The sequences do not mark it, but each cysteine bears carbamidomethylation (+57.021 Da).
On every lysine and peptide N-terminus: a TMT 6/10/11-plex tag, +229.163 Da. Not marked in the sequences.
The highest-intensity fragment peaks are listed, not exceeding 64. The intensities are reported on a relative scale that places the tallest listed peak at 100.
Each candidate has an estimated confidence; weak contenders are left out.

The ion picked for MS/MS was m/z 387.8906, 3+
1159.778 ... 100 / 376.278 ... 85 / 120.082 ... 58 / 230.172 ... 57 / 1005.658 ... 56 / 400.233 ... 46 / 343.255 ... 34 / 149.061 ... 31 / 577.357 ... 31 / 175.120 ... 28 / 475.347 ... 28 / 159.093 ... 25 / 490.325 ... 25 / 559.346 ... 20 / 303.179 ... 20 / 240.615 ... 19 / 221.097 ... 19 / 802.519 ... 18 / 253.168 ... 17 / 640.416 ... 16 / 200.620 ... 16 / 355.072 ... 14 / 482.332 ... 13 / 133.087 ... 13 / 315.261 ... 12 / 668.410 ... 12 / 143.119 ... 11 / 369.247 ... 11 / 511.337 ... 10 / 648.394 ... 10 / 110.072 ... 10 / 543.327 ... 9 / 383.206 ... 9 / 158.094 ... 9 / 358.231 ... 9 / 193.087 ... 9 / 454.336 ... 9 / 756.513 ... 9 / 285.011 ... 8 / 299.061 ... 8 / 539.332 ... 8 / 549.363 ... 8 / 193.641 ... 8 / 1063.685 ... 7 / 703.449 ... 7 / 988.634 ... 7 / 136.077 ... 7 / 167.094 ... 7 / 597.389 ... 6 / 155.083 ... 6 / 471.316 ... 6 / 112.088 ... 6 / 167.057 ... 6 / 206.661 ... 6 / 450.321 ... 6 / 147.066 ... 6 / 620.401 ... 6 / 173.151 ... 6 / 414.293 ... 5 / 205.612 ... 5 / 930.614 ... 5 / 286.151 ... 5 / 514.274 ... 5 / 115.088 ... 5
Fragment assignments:
175.12  y1+ +R
303.18  y3+ +GA
400.23  y4+ +P
200.62  y4++
514.27  y5+ +N
343.26  b1+ +L
490.33  b2+ +F
577.36  b3+ +S
648.39  b4+ +A
158.09  y1-NH3+
286.15  y3-NH3+
383.21  y4-NH3+
559.35  b3-H2O+
315.26  a1+
549.36  a3+
620.40  a4+
112.09  imm(R-NH3)
120.08  imm(F)
230.17  whole tag
Interpretation: LFSANPGAR
Probability: 0.99
Modifications: only the fixed ones
Chemical formula: C49[13C]4H85N14[15N]O14
Intensity explained: 37%
Bond coverage: 7 of 8
Protein's organism: Cupriavidus necator
Neutral mass: 1160.650 Da
Order not shown by the fragments: G7-A8

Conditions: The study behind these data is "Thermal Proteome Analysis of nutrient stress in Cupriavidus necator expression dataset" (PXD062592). Material from Cupriavidus necator H16 was analysed. Recorded for this sample: strain: H16; material: cells. enzyme=trypsin. MS instrument: Q Exactive. Fragment m/z values are singly charged equivalents where a charge could be assigned, and as recorded otherwise.